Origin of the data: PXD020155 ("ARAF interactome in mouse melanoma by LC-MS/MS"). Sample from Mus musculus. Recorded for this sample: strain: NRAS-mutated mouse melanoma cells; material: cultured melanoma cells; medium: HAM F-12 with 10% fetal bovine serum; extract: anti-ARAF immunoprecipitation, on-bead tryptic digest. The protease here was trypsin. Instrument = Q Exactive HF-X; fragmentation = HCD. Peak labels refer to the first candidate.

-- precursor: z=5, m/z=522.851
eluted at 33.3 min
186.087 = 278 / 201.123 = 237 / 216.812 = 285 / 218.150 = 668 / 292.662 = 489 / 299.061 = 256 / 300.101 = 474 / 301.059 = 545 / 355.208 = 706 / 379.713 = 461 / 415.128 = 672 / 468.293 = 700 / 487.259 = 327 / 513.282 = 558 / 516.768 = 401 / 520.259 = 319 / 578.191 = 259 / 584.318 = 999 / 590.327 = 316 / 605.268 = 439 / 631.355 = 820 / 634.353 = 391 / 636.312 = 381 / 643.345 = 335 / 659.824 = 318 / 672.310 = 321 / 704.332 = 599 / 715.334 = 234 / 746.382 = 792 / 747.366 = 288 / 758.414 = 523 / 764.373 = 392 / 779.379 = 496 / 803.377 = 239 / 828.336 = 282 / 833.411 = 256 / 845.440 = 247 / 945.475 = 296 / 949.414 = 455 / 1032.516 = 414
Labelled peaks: 487.259 y4; 584.318 y5; 292.662 y5++; 1032.516 y9; 516.768 y9++; 779.379 y13++; 186.087 b2
Proposed peptides:
1. ANPEVHNYQPQYHPDVHPSQPR: weak, 60%
Precursor neutral mass: 2609.219 Da